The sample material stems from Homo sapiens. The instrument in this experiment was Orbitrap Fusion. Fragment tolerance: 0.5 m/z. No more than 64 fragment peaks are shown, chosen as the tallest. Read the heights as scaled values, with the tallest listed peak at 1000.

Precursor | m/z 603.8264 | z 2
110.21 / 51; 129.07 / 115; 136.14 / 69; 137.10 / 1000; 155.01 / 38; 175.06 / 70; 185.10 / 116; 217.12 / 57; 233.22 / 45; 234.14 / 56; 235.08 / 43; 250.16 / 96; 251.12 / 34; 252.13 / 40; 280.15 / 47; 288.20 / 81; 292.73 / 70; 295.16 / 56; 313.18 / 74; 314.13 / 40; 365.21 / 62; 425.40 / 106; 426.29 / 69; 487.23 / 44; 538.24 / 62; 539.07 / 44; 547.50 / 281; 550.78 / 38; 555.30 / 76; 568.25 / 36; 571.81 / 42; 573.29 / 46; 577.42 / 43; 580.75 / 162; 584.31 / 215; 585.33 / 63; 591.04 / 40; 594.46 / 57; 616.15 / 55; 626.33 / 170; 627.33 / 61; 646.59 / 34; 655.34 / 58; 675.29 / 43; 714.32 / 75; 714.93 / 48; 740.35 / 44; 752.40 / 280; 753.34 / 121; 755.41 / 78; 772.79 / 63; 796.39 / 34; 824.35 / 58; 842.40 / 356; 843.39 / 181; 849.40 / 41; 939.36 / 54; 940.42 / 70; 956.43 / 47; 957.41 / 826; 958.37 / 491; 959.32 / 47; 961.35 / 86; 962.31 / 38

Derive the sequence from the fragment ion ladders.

Precursor record: m/z 603.8264 | charge 2+ | neutral mass 1205.638 Da.

y ladder as read from the C-terminus, with water plus a proton (19.018) as the base:
y? 185.10: +166.08 = an open gap
y? 313.18: +128.08 = K/Q
y? 426.29: +113.11 = L/I
y? 555.30: +129.01 = E
y? 626.33: +71.03 = A
y? 755.41: +129.08 = E
y? 842.40: +86.99 = S
y? 957.41: +115.01 = D
MH+ - last y ion: 249.24 = an open gap

Here is the b series, read from the N-terminus and starting from a proton (1.007):
b? 250.16: +249.15 = an open gap
b? 365.21: +115.05 = D

What the steps support is <gap 249.15>DSEAEL(K/Q)<gap 166.08>; they leave the rest open. L = Leu or Ile.

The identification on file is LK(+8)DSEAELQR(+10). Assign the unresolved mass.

The gap of 249.15 is LK(+8), calculated 249.193.
The gap of 166.08 is R(+10), calculated 166.109.
Calculated mass 1205.637 Da; observed 1205.638 Da.

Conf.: 99%
Ion assignments: y1 (185.10) | y2 (313.18) | y3 (426.29) | y4 (555.30) | y5 (626.33) | y6 (755.41) | y7 (842.40) | y8 (957.41) | y9++ (547.50) | b2 (250.16) | b3 (365.21) | y2-H2O (295.16) | y7-H2O (824.35) | y8-H2O (939.36) | y8-NH3 (940.42) | b2-NH3 (233.22) | y5 M+1 (627.33) | y7 M+1 (843.39) | y8 M+1 (958.37)